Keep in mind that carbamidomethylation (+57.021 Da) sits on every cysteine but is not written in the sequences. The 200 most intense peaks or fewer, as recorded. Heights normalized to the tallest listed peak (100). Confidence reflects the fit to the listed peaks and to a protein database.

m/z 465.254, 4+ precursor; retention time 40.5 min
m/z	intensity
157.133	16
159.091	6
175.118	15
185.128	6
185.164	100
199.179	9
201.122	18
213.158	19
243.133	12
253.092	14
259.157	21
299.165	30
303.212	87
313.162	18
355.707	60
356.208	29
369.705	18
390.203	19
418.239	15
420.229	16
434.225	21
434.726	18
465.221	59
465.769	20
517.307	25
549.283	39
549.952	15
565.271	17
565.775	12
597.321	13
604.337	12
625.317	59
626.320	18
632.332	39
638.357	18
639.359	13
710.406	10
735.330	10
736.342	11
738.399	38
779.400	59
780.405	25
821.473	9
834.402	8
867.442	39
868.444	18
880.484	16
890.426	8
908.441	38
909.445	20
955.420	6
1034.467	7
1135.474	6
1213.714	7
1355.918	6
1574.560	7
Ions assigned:
- 185.164: a2
- 303.212: y2
- 625.317: internal PGRGAW
- 779.400: y6
- 632.332: y5
- 549.283: y14³⁺
- 908.441: y7
- 517.307: y4
- 780.405: y6 13C
- 259.157: y4²⁺
- 909.445: y7 13C
- 390.203: y6²⁺
- 213.158: b2
- 626.320: internal PGRGAW 13C
- 418.239: y3
- 175.118: y1
- 243.133: internal LE
- 890.426: y7-H2O
- 159.091: imm. W
Putative IDs:
- VIPGRGAWLEFDVDKR: 99%
PTMs: none
Molecular formula: C85H132N24O23
Calculated monoisotopic mass: 1856.9897 Da
Bond coverage: 8 of 15
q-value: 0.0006
Species: Mycolicibacterium smegmatis
Observed mass: 1856.987 Da

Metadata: The sample derives from Mycolicibacterium smegmatis. Sample conditions: material: cells; genotype: CarD-FLAG; treatment: anhydrotetracycline induction; dose: 1 ng/mL anhydrotetracycline; time: exponential phase (6 h); medium: Middlebrook 7H9 with 0.2% glycerol and 0.05% Tween 80; extract: anti-FLAG immunoprecipitation eluate. For digestion, trypsin was used. Spectra were acquired by HCD fragmentation; the instrument was Orbitrap Fusion Lumos.